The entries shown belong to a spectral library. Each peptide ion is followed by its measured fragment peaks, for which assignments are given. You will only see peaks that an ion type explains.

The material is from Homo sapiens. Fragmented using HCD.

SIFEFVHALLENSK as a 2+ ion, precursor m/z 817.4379
120.081, 284 = imm. F; 129.102, 187 = y1-H2O; 130.086, 74 = y1-NH3; 147.113, 150 = y1; 173.129, 999 = a2; 185.129, 40 = int(AL);
199.181, 57 = int(LL-CO); 201.123, 487 = b2; 209.103, 166 = int(HA); 216.134, 53 = y2-H2O; 227.176, 46 = int(LL); 233.165, 31 = int(IF-CO);
234.145, 261 = y2; 237.135, 45 = int(VH); 243.134, 32 = int(LE); 249.123, 162 = int(FE-CO); 261.159, 31 = int(IF); 277.118, 523 = int(FE);
298.212, 33 = int(ALL); 308.172, 99 = int(VHA); 322.187, 104 = int(HAL); 330.181, 60 = b3-H2O; 331.161, 125 = y3-NH3; 348.190, 424 = b3;
384.203, 61 = int(FVH); 390.203, 37 = int(IFE); 421.255, 61 = int(VHAL); 424.186, 229 = int(FEF); 435.270, 98 = int(HALL); 449.239, 53 = a4;
455.241, 92 = int(FVHA); 456.251, 167 = y8++; 459.222, 157 = b4-H2O; 477.232, 417 = b4; 505.788, 42 = y9++; 513.244, 31 = int(EFVH);
523.255, 28 = int(FEFV); 573.286, 28 = y5-NH3; 579.320, 45 = b10++; 590.315, 235 = y5; 596.310, 56 = a5; 606.290, 63 = b5-H2O;
624.302, 65 = b5; 643.840, 31 = b11++; 686.371, 48 = y6-NH3; 703.400, 236 = y6; 717.376, 70 = y12++; 723.372, 40 = b6;
757.410, 43 = y7-NH3; 774.436, 329 = y7; 832.437, 28 = a7; 860.431, 95 = b7; 893.484, 75 = y8-H2O; 894.471, 86 = y8-NH3;
903.474, 29 = a8; 911.495, 531 = y8; 931.467, 142 = b8; 992.556, 29 = y9-H2O; 993.532, 38 = y9-NH3; 1010.563, 174 = y9;
1044.551, 102 = b9; 1140.613, 34 = y10-NH3; 1157.633, 176 = b10; 1269.658, 33 = y11-NH3; 1286.676, 133 = b11; 1433.745, 95 = y12
Probability correct: 0.90

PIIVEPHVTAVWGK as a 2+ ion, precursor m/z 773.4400
129.102, 117 = y1-H2O; 130.086, 69 = y1-NH3; 147.113, 104 = y1; 159.091, 77 = imm. W; 183.149, 755 = a2; 185.165, 78 = int(IV-CO);
201.122, 54 = int(VT); 204.133, 88 = y2; 211.143, 913 = b2; 213.159, 91 = int(IV); 235.118, 101 = int(PH); 324.227, 476 = b3;
390.212, 313 = y3; 395.300, 74 = a4; 423.295, 196 = b4; 449.250, 49 = y8++; 497.777, 420 = y9++; 506.269, 60 = int(PHVTA);
552.341, 102 = b5; 553.294, 95 = y10-H2O++; 562.300, 78 = y10++; 605.339, 215 = int(PHVTAV); 661.359, 217 = y6; 668.372, 100 = y12++;
668.872, 115 = y12++ 13C; 760.429, 173 = y7; 994.547, 999 = y9; 1105.574, 93 = y10-H2O; 1123.592, 320 = y10; 1222.664, 552 = y11;
1335.742, 314 = y12
Probability correct: 0.99

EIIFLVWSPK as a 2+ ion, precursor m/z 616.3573
86.097, 999 = imm. L/I; 102.055, 53 = a1; 120.081, 383 = imm. F; 147.112, 40 = y1; 159.092, 87 = imm. W; 215.139, 682 = a2;
225.124, 140 = b2-H2O; 227.176, 54 = int(II); 233.165, 165 = int(IF-CO); 243.134, 412 = b2; 244.165, 290 = y2; 261.161, 136 = int(IF);
331.199, 369 = y3; 338.208, 161 = b3-H2O; 485.274, 69 = b4-H2O; 517.278, 180 = y4; 729.436, 277 = y6; 876.497, 467 = y7;
989.579, 324 = y8
Probability correct: 0.99